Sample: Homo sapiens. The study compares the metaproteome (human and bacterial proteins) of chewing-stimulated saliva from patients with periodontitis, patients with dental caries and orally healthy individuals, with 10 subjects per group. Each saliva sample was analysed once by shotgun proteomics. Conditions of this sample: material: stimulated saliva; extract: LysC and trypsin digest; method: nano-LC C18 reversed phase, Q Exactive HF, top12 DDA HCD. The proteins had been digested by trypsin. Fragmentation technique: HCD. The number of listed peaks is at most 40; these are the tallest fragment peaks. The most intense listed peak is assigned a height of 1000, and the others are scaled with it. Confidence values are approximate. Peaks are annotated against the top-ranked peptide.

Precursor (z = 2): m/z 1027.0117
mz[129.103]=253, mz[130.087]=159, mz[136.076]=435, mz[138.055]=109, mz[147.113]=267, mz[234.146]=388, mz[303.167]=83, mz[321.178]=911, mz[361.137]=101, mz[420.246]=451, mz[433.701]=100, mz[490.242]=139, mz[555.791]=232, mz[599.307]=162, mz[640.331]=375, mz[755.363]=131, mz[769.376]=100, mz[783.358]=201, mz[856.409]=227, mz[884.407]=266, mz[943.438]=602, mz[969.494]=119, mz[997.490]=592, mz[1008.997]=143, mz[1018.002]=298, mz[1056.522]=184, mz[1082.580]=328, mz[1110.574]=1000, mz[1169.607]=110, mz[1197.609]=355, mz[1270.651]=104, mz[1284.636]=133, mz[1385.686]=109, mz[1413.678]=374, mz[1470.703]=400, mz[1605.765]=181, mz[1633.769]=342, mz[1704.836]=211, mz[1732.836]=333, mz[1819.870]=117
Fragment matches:
147.113 y1
234.146 y2
321.178 y3
420.246 y4
640.331 y6
769.376 y7
856.409 y8
943.438 y9
1056.522 y10
1169.607 y11
1270.651 y12
783.358 b8
884.407 b9
997.490 b10
1110.574 b11
555.791 b11++
1197.609 b12
599.307 b12++
1284.636 b13
1413.678 b14
1470.703 b15
1633.769 b16
1732.836 b17
1819.870 b18
129.103 y1-H2O
130.087 y1-NH3
303.167 y3-H2O
490.242 b10-H2O++
755.363 a8
969.494 a10
1082.580 a11
1385.686 a14
1605.765 a16
1704.836 a17
1018.002 precursor-H2O++
361.137 internal-SSEG
136.076 imm Y
Candidate: (-17.03)-QGARGGC(+57.02)ITLISSEGYVSSK - very high, 99%
Molecular formula: C86H141N25O31S
Intensity explained: 97%
Bonds covered: 12 of 19
From protein: Polymeric immunoglobulin receptor (PIGR, P01833)
Residues: 58-77
Precursor neutral mass: 2052.009 Da